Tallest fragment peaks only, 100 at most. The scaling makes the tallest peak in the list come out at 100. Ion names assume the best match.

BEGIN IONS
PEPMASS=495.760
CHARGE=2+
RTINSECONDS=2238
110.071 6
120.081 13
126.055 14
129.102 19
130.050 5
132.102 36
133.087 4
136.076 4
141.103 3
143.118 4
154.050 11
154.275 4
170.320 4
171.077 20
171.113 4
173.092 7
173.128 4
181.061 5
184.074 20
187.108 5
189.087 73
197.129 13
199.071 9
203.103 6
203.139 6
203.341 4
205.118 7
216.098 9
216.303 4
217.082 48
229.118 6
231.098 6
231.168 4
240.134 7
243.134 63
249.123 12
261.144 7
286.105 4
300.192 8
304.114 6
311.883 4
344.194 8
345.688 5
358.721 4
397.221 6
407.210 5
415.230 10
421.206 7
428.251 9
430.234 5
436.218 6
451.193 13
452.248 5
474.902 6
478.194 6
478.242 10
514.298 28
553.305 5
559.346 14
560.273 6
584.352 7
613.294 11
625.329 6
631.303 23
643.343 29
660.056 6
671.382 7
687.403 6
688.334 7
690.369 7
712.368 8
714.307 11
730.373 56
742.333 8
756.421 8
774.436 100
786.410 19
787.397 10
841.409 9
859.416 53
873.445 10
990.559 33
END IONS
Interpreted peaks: 132.102 (y1 +L); 261.144 (y2 +E); 559.346 (y5 +KAV); 687.403 (y6 +Q); 774.436 (y7 +S); 452.248 (y8(2+) +E); 217.082 (b2 +SE); 304.114 (b3 +S); 560.273 (b5 +QK); 631.303 (b6 +A); 730.373 (b7 +V); 859.416 (b8 +E); 243.134 (y2-H2O); 756.421 (y7-H2O); 199.071 (b2-H2O); 286.105 (b3-H2O); 613.294 (b6-H2O); 712.368 (b7-H2O); 841.409 (b8-H2O); 421.206 (b8-H2O(2+)); 189.087 (a2); 143.118 (int AV-CO); 171.113 (int AV); 216.098 (int SQ); 229.118 (int VE); 344.194 (int SQK); 415.230 (int SQKA); 428.251 (int KAVE)
Best match: SESQKAVEL (confidence 99%)
Molecular formula: C41H71N11O17; Theoretical neutral mass: 989.5029 Da; Share of listed intensity explained: 55%; Backbone bonds with an ion: 8 of 8; From protein: Chromosome alignment-maintaining phosphoprotein 1 (CHAMP1, Q96JM3)

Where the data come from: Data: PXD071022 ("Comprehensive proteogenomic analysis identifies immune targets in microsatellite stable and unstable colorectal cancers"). Derived from Homo sapiens. The sample: material: primary tumor tissue (colon); clinical group: colorectal adenocarcinoma; extract: HLA class I peptides (W6/32 immunoprecipitation). Measurement was carried out with no protease digestion. The spectra were recorded on Orbitrap Ascend.